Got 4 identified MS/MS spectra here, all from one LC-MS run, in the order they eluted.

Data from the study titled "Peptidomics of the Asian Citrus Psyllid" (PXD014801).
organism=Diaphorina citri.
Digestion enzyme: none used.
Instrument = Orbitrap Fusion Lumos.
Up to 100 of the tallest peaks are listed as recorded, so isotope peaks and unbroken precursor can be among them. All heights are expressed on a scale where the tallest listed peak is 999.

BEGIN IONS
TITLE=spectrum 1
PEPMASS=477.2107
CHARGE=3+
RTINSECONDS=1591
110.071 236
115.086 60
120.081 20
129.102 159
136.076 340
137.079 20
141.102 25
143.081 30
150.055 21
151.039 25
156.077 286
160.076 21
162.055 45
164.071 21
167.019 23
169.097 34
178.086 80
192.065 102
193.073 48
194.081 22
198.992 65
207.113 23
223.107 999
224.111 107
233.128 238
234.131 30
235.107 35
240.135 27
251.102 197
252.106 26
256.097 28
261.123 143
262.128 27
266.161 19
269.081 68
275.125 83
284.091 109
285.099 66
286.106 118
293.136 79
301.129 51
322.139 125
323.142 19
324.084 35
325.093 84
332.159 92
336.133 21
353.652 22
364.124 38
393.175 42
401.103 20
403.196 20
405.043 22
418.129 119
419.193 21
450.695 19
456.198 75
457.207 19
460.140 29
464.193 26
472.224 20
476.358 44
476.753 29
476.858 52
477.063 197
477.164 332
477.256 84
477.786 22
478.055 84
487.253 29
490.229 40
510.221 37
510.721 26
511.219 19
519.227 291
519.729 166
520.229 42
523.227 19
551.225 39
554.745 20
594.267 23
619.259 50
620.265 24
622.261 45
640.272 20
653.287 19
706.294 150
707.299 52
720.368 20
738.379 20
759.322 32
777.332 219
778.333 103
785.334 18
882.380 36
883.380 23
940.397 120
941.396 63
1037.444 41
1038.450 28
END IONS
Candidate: SYAAPYASYYHH
Estimated confidence: 99%
Other candidates: none
Explained intensity: 67% | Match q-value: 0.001
Annotated peaks: a2 at 223.107; Imm-Y at 136.076; y8^2 at 519.227; y1 at 156.077; internal PY-28 at 233.128; Imm-H at 110.071; y6 at 777.332; b2 at 251.102; y8^2 iso1 at 519.729; y5 at 706.294; internal PY at 261.123; b3 at 322.139; y7 at 940.397; a2 iso1 at 224.111; y6 iso1 at 778.333; internal APY at 332.159; y2-18 at 275.125; y2 at 293.136; y3 at 456.198; y7 iso1 at 941.396; internal AA-28 at 115.086; y5 iso1 at 707.299; internal YH at 301.129; y4 at 619.259; b4 at 393.175; y8^2 iso2 at 520.229; y8 at 1037.444; b5 at 490.229; internal SYYH at 551.225; y8-18^2 at 510.221; internal YA at 235.107; internal AP at 169.097; y6-18 at 759.322; internal AA at 143.081; internal PY-28 iso1 at 234.131; y8 iso1 at 1038.450; internal PY iso1 at 262.128; internal AAP at 240.135; internal YYH at 464.193; y8-18^2 iso1 at 510.721; b2 iso1 at 252.106; internal AP-28 at 141.102; y4 iso1 at 620.265; internal YA-28 at 207.113; y5^2 at 353.652; internal PYAS at 419.193; Imm-Y iso1 at 137.079; y9^2 at 554.745; b5-18 at 472.224; internal YAAP at 403.196; b3 iso1 at 323.142; b6 at 653.287; y8-18^2 iso2 at 511.219

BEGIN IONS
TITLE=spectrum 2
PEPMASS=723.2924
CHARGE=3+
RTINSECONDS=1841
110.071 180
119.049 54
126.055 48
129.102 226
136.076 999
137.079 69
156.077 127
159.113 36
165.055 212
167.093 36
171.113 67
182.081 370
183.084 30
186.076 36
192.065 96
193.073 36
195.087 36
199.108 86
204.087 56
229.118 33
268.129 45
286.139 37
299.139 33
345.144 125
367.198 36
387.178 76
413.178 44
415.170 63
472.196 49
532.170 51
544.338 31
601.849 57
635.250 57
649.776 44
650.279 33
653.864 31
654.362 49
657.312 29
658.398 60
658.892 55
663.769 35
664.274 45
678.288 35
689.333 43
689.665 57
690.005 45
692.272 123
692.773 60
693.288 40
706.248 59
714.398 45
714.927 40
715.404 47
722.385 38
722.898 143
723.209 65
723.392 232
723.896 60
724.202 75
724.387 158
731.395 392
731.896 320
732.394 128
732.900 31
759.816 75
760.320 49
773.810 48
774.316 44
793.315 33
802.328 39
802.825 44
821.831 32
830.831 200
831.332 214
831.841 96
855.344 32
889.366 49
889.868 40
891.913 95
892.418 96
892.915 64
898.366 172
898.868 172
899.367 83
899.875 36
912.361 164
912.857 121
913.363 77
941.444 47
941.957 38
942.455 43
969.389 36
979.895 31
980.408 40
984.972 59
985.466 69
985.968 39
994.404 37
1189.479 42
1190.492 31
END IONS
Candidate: GYGHGYGYGGYGHGYGGYYY
Estimated confidence: 99%
Other candidates: none
Explained intensity: 39% | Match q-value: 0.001
Annotated peaks: Imm-Y at 136.076; y1 at 182.081; b17^2 iso1 at 831.332; b17^2 at 830.831; Imm-H at 110.071; b9 at 912.361; y2 at 345.144; b7 at 692.272; b17^2 iso2 at 831.841; b9 iso1 at 913.363; a4 at 387.178; Imm-Y iso1 at 137.079; b4 at 415.170; b6 at 635.250; b5 at 472.196; b15^2 at 773.810; b13^2 iso1 at 664.274; b16^2 iso1 at 802.825; b15^2 iso1 at 774.316; b12 at 1189.479; b16^2 at 802.328; internal GH at 195.087; internal GH-28 at 167.093; b10 at 969.389; b13^2 at 663.769; b16-18^2 at 793.315; b17-18^2 at 821.831; b8 at 855.344; b12 iso1 at 1190.492; y1 iso1 at 183.084

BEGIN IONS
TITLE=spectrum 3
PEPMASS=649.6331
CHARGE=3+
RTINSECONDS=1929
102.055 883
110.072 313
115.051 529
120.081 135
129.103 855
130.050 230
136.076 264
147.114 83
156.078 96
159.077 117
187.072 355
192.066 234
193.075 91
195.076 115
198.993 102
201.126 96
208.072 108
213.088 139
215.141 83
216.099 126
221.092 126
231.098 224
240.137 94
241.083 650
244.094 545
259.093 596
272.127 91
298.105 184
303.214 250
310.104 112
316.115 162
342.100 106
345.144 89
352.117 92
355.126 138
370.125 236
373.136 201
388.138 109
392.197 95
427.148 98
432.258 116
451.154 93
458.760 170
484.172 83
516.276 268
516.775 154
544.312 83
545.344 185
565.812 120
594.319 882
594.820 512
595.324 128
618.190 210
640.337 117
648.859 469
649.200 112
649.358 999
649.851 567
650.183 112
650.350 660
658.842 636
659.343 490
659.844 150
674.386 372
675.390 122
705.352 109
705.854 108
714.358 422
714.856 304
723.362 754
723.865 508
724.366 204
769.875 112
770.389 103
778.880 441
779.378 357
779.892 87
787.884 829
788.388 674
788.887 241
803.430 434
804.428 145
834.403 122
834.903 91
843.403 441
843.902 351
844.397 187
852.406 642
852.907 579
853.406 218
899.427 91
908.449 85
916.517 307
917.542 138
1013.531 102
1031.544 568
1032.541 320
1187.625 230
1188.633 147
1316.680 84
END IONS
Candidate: GGEEEEEGVDLEELERK
Estimated confidence: 99%
Other candidates: none
Explained intensity: 74% | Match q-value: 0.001
Annotated peaks: Imm-E at 102.055; y10^2 at 594.319; y1-18 at 129.103; y13^2 at 787.884; y12^2 at 723.362; y13^2 iso1 at 788.388; internal EE-18 at 241.083; y14^2 at 852.406; y11^2 at 658.842; internal EE at 259.093; y14^2 iso1 at 852.907; y8 at 1031.544; b3 at 244.094; b2 at 115.051; y10^2 iso1 at 594.820; y12^2 iso1 at 723.865; y11^2 iso1 at 659.343; y13-18^2 at 778.880; y14-18^2 at 843.403; y6 at 803.430; y12-18^2 at 714.358; y5 at 674.386; y13-18^2 iso1 at 779.378; internal GE at 187.072; y14-18^2 iso1 at 843.902; y8 iso1 at 1032.541; y7 at 916.517; y12-18^2 iso1 at 714.856; y8^2 at 516.276; y2 at 303.214; y13^2 iso2 at 788.887; internal EEE-18 at 370.125; y10 at 1187.625; internal EE-28 at 231.098; y14^2 iso2 at 853.406; y12^2 iso2 at 724.366; b4 at 373.136; y14-18^2 iso2 at 844.397; y4 at 545.344; internal GEE-18 at 298.105; y7^2 at 458.760; internal GEE at 316.115; y8^2 iso1 at 516.775; y11^2 iso2 at 659.844; y10 iso1 at 1188.633; y6 iso1 at 804.428; b4-18 at 355.126; y10^2 iso2 at 595.324; a3 at 216.099; y5 iso1 at 675.390; y9^2 at 565.812; internal GE-28 at 159.077; y3 at 432.258; internal EEE at 388.138; y8-18 at 1013.531; internal GVD at 272.127; a4 at 345.144; y11 at 1316.680; b5-18 at 484.172; y1 at 147.114

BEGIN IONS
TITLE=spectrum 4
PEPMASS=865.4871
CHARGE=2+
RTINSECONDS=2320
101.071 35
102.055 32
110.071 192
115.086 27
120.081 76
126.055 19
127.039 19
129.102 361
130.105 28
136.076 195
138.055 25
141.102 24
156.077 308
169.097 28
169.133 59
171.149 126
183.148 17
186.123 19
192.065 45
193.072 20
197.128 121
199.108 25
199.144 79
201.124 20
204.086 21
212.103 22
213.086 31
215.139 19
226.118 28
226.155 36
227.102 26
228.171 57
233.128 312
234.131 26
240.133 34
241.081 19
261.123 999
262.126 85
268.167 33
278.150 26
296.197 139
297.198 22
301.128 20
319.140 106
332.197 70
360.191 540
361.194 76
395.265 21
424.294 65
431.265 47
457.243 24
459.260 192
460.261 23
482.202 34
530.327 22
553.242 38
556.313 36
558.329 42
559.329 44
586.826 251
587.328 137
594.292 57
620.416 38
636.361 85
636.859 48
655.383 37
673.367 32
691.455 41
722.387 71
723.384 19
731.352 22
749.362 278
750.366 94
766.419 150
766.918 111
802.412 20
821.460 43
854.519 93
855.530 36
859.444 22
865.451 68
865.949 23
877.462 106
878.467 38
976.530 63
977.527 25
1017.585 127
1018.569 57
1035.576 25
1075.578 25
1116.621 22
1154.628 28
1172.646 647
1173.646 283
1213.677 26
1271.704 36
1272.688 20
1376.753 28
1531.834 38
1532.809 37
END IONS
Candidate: VVPYVPVVKPVAYYH
Estimated confidence: 99%
Other candidates: none
Explained intensity: 76% | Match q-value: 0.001
Annotated peaks: internal PY at 261.123; y10 at 1172.646; internal VPY at 360.191; internal PY-28 at 233.128; y1 at 156.077; y10 iso1 at 1173.646; y6 at 749.362; y10^2 at 586.826; Imm-Y at 136.076; Imm-H at 110.071; b4 at 459.260; y13^2 at 766.419; b3 at 296.197; y10^2 iso1 at 587.328; a2 at 171.149; internal VP at 197.128; y13^2 iso1 at 766.918; y2 at 319.140; y7 at 877.462; y6 iso1 at 750.366; internal PY iso1 at 262.126; y11^2 at 636.361; b2 at 199.144; internal VPY iso1 at 361.194; internal PVVK at 424.294; y8 at 976.530; internal VP-28 at 169.133; internal VK at 228.171; internal PVAYY at 594.292; y11^2 iso1 at 636.859; a4 at 431.265; b5 at 558.329; y13 at 1531.834; y4 at 553.242; internal PVVKPV at 620.416; y7 iso1 at 878.467; b6 at 655.383; internal PYVPV at 556.313; internal KP at 226.155; y11 at 1271.704; y3 at 482.202; internal PVA at 268.167; internal PY-28 iso1 at 234.131; y8 iso1 at 977.527; internal PYVP at 457.243; b4 iso1 at 460.261; b3 iso1 at 297.198; internal VPVV at 395.265; y2-18 at 301.128